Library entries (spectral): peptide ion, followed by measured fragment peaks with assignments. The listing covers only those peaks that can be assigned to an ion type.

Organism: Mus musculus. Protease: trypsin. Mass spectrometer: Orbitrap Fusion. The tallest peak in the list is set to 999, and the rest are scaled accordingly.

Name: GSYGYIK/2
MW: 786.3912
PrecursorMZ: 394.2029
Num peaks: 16
86.097 449 imm. L/I
117.066 180 a2
129.103 254 y1-18
130.087 201 y1-17
136.076 999 imm. Y
145.061 123 b2
147.113 320 y1
193.098 52 internal YG-28
221.093 131 internal YG
242.187 43 y2-18
260.198 213 y2
334.177 34 internal GYI
384.158 196 internal YGY
423.263 66 y3
480.285 423 y4
643.351 140 y5
Probability: 99%